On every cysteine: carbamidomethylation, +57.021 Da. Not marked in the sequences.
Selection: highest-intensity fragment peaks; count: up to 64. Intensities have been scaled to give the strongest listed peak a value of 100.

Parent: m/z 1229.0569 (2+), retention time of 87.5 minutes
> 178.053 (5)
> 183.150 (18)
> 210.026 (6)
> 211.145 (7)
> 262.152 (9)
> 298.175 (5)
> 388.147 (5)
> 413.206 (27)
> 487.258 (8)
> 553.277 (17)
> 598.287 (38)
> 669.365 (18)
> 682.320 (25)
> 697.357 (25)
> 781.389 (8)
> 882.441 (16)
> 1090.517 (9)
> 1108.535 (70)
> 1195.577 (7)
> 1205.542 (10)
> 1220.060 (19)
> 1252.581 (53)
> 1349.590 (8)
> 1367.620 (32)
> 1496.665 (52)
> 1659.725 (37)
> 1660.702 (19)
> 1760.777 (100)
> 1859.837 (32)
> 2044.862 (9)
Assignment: PLSDGQVTYEDGSPETVEQYSR (confidence 99%)
Modifications: none
Precursor mass error: +0.5 ppm
Backbone bonds with an ion: 16 of 21
Order taken from the database: P1-L2, G5-Q6, P14-E15, Q19-Y20, S21-R22
Annotation: [(262.152, "y2"), (553.277, "y4"), (682.320, "y5"), (781.389, "y6"), (882.441, "y7"), (1108.535, "y9"), (1195.577, "y10"), (1252.581, "y11"), (1367.620, "y12"), (1496.665, "y13"), (1659.725, "y14"), (1760.777, "y15"), (1859.837, "y16"), (211.145, "b2"), (298.175, "b3"), (413.206, "b4"), (598.287, "b6"), (697.357, "b7"), (1090.517, "b10"), (1205.542, "b11"), (1349.590, "b13"), (183.150, "a2"), (669.365, "a7"), (1220.060, "p-H2O²⁺"), (388.147, "SDGQ internal")]

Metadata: Cleaved with trypsin. Tandem mass spectra were obtained on Q Exactive.